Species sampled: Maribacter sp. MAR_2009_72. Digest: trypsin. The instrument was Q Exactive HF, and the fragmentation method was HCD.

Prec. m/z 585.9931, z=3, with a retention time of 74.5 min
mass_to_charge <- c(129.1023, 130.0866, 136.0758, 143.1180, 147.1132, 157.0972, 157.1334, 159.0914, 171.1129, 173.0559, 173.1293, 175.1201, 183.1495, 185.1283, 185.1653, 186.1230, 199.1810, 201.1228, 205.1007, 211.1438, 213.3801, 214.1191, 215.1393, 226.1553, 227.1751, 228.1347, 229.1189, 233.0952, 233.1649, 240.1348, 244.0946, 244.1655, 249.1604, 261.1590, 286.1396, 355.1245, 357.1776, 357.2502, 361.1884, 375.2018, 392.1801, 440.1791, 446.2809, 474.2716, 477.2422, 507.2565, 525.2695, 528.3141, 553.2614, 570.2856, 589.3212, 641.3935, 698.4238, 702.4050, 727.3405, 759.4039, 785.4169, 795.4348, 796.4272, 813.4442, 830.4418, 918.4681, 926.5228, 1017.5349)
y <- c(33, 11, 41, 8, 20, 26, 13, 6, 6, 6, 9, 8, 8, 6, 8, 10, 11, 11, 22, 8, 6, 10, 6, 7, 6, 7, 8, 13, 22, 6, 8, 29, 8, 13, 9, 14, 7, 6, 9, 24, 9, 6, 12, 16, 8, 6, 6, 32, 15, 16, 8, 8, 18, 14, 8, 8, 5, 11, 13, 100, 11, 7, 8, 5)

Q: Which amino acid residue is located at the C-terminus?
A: Lysine (K)

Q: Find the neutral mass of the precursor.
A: Neutral mass: 1754.957 Da; formula: (m/z − 1.00728) × 3.

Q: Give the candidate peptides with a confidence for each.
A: LFNVIGDAIDGLGNLPK
Chance of being right: 99%

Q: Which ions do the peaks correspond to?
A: {"129.1023": "y1-H2O", "130.0866": "y1-NH3", "143.1180": "int(IG-CO)", "147.1132": "y1", "157.1334": "int(AI-CO)", "171.1129": "int(IG)", "173.0559": "int(GD)", "183.1495": "int(LP-CO)", "185.1283": "int(AI)", "186.1230": "int(NV-CO)", "201.1228": "int(ID-CO)", "211.1438": "int(LP)", "214.1191": "int(NV)", "226.1553": "y2-H2O", "228.1347": "int(NL)", "229.1189": "int(ID)", "233.1649": "a2", "244.0946": "int(GDA)", "244.1655": "y2", "261.1590": "b2", "286.1396": "int(IGD)", "357.1776": "int(IGDA)", "357.2502": "y3", "361.1884": "int(FNV)", "375.2018": "b3", "474.2716": "b4", "528.3141": "y5", "641.3935": "y6", "698.4238": "y7", "759.4039": "b7", "795.4348": "y8-H2O", "796.4272": "y8-NH3", "813.4442": "y8", "830.4418": "b8", "926.5228": "y9"}

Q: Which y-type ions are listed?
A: y1, y2, y3, y5, y6, y7, y8 and y9.